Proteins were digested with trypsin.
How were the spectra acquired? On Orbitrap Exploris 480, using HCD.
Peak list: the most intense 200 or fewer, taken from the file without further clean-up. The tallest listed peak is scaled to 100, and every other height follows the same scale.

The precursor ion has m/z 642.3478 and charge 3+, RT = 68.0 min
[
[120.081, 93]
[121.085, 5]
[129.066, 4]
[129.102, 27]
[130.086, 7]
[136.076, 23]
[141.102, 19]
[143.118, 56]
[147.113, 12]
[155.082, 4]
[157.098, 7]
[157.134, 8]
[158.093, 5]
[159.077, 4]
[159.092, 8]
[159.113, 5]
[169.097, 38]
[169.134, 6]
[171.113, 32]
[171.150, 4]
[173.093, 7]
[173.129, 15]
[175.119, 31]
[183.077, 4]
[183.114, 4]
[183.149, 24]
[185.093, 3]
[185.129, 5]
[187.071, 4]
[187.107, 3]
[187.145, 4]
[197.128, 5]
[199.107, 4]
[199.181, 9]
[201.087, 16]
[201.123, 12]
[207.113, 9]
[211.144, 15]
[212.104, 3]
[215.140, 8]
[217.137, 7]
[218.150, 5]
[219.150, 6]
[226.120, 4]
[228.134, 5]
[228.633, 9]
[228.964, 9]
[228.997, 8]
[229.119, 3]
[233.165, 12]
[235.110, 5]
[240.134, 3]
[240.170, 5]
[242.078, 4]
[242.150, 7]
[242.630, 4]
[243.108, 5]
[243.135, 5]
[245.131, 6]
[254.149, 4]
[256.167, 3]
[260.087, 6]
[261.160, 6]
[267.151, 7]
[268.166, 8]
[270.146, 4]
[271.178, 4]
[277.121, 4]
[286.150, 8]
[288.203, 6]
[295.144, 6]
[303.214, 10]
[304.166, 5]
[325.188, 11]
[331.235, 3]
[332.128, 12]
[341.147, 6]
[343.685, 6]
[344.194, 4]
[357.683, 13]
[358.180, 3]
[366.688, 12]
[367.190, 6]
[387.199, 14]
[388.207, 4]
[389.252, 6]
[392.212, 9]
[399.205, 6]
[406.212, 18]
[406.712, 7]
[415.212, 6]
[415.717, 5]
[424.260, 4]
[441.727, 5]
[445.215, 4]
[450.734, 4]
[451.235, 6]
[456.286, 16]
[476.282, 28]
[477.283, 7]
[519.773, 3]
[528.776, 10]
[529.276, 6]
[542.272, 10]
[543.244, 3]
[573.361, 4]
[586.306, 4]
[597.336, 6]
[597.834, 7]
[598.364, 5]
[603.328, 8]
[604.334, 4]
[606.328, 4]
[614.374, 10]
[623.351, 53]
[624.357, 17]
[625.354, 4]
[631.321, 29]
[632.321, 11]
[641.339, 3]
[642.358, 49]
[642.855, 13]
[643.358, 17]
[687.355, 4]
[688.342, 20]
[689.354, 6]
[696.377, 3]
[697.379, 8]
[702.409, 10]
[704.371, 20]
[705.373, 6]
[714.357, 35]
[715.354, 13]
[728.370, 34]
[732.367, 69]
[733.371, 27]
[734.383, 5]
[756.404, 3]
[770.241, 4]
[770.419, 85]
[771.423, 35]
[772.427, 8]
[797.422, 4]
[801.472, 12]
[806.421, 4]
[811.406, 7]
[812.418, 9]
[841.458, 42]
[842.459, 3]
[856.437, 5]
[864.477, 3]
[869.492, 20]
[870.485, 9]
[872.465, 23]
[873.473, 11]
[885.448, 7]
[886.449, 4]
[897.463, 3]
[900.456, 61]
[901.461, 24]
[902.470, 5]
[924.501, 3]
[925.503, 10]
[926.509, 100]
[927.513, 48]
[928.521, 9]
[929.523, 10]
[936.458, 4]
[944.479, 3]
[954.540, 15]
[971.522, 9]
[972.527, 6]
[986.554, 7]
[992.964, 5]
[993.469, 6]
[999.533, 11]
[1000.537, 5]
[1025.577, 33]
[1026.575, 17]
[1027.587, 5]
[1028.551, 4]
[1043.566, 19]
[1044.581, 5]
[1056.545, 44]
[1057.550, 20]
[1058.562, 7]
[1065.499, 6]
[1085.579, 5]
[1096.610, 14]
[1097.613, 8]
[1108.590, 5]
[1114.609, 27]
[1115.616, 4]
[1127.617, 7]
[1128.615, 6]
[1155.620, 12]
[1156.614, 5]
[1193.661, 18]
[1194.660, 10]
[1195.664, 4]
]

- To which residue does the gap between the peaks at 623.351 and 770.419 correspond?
  The spacing comes out at 147.068. That corresponds to phenylalanine (F), residue mass 147.068.

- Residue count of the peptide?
  Its length is 17 residues.

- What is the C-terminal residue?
  Arginine, symbol R.

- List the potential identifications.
  * RETPFTPAVGVFFSTLR, probability 0.99

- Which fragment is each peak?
  y1: 175.119
y2: 288.203
y3: 389.252
y4: 476.282
y5: 623.351
y6: 770.419
y7: 869.492
y8: 926.509
y9: 1025.577
y10: 1096.610
y11: 1193.661
y11²⁺: 597.336
b2: 286.150
b3: 387.199
b4²⁺: 242.630
b5: 631.321
b6: 732.367
b6²⁺: 366.688
b7²⁺: 415.212
b8: 900.456
b8²⁺: 450.734
b9: 999.533
b10: 1056.545
b10²⁺: 528.776
b11: 1155.620
y1-NH3: 158.093
y2-NH3: 271.178
y5-NH3: 606.328
b6-H2O: 714.357
b6-H2O²⁺: 357.683
b7-H2O: 811.406
b7-H2O²⁺: 406.212
b8-H2O²⁺: 441.727
b10-H2O²⁺: 519.773
a5: 603.328
a6: 704.371
a8: 872.465
a10: 1028.551
a11: 1127.617
int. VG-CO: 129.102
int. PA-CO: 141.102
int. VG: 157.098
int. PA: 169.097
int. TL-CO: 187.145
int. TL-H2O: 197.128
int. TP: 199.107
int. FS-CO: 207.113
int. TL: 215.140
int. AVG: 228.134
int. FS: 235.110
int. PF: 245.131
int. VGV: 256.167
int. FF-CO: 267.151
int. PAV: 268.166
int. TPA: 270.146
int. FF: 295.144
int. GVF: 304.166
int. PAVG: 325.188
int. GVFF: 451.235
immonium F: 120.081
immonium F 13C: 121.085
b6²⁺ 13C: 367.190
b3 13C: 388.207
b7-H2O²⁺ 13C: 406.712
b7²⁺ 13C: 415.717
y4 13C: 477.283
b10²⁺ 13C: 529.276
y11²⁺ 13C: 597.834
a5 13C: 604.334
y5 13C: 624.357
b5 13C: 632.321
a6 13C: 705.373
b6-H2O 13C: 715.354
b6 13C: 733.371
y6 13C: 771.423
y6 13C2: 772.427
a8 13C: 873.473
b8 13C: 901.461
b8 13C2: 902.470
y8 13C: 927.513
y8 13C2: 928.521
y8 13C3: 929.523
b9 13C: 1000.537
y9 13C: 1026.575
y9 13C2: 1027.587
b10 13C: 1057.550
b10 13C2: 1058.562
y10 13C: 1097.613
a11 13C: 1128.615
b11 13C: 1156.614
y11 13C: 1194.660
y11 13C2: 1195.664
Probable co-eluting peptide: AVAGGGAVEIEIAK (2+), giving y1 147.113, b2 171.113, y2 218.150, b3 242.150, y3 331.235, y5 573.361, y7 801.472, y10 986.554, y11 1043.566, y12 1114.609